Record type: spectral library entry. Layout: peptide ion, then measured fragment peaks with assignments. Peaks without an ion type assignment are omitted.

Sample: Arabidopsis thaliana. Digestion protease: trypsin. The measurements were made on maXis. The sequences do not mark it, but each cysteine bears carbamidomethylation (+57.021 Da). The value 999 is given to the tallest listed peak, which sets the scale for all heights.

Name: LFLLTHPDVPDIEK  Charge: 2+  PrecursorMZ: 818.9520
233.165 62 a2
239.114 32 internal TH
258.146 58 y2-18
261.160 175 b2
276.155 71 y2
312.154 32 internal PDV
374.244 369 b3
389.238 181 y3
459.331 56 a4
465.279 43 internal LLTH
475.292 62 internal FLLT
487.327 111 b4
525.267 97 y9(2+)
560.380 40 a5
570.364 105 b5-18
575.792 65 y10(2+)
588.377 113 b5
601.319 402 y5
624.835 33 b11(2+)
632.333 56 y11(2+)
637.321 46 internal PDVPDI
688.873 216 y12(2+)
697.438 148 a6
700.388 298 y6
707.423 210 b6-18
725.435 344 b6
762.408 102 y13(2+)
809.948 97 prec-18(2+)
815.413 82 y7
894.455 60 y8-18
912.468 999 y8
937.515 139 b8
1008.584 33 a9
1031.518 95 y9-18
1036.582 210 b9
1049.526 311 y9
1150.577 351 y10
1248.663 222 b11
1263.662 130 y11
1361.746 132 b12
1376.739 77 y12
1490.794 132 b13
ID confidence: 99%